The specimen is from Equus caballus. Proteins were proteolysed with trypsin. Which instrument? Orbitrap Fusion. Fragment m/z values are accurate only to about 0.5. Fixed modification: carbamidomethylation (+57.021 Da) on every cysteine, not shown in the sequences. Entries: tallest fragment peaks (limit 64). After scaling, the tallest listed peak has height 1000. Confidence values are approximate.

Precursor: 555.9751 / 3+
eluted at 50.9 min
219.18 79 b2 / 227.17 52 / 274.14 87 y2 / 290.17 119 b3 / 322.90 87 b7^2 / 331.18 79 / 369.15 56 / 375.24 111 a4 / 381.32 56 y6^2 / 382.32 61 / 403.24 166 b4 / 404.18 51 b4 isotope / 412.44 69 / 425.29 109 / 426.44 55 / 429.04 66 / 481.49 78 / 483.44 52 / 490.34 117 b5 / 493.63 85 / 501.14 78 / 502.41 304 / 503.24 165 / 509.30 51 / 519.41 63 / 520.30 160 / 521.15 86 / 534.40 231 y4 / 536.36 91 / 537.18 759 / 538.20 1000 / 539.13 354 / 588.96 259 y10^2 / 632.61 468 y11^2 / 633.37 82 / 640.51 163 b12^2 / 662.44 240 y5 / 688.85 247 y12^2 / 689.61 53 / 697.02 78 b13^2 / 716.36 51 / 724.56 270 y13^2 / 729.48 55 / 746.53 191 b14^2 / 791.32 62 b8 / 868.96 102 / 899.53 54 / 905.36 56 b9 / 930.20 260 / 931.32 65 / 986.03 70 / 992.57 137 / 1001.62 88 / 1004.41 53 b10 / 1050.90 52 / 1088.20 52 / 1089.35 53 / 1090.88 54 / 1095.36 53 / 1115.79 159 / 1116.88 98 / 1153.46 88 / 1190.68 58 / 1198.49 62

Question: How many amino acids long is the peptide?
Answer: Its length is 15 residues.

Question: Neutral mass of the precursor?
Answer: Computed: 1664.903 Da. Method: (m/z − 1.00728) × 3.

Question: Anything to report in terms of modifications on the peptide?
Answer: None.

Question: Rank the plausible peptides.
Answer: AFAISGPFNVQFLVR - 99%

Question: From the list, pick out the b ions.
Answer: b2, b3, b4, b5, b7, b8, b9, b10, b12, b13 and b14.

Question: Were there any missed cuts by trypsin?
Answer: No.

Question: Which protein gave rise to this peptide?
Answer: Carbamoyl-phosphate synthase [ammonia], mitochondrial (CPS1, A0A5F5PLR6), residues 1249 to 1263.